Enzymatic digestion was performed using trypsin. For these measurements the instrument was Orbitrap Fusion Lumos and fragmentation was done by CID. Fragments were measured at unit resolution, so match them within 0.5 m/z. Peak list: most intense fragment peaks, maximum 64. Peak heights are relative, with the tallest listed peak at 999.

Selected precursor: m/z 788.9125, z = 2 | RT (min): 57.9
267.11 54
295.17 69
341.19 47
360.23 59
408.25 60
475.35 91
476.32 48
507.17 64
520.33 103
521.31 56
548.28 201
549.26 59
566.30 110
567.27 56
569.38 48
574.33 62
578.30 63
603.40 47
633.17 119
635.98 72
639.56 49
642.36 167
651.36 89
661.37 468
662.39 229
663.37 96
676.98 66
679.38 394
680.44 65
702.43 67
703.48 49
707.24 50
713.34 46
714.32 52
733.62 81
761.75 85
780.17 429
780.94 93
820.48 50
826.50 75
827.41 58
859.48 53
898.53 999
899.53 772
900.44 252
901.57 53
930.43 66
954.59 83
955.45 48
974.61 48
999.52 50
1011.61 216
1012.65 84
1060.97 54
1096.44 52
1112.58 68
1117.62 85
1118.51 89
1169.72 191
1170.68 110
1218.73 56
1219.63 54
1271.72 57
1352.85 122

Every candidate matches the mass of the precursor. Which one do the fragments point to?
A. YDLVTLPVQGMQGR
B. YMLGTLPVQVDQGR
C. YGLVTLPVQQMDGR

Answer: B

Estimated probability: 99%
Peak annotations: 898.53: y8; 661.37: b6-H2O; 780.17: precursor-H2O^2; 679.38: b6; 662.39: b6-H2O isotope; 1011.61: y9; 548.28: b5-H2O; 1169.72: y11; 1170.68: y11 isotope; 566.30: b5; 475.35: y4; 651.36: a6; 1012.65: y9 isotope; 295.17: b2; 1112.58: y10; 702.43: y6; 680.44: b6 isotope; 574.33: y5; 408.25: b3; 360.23: y3; 267.11: a2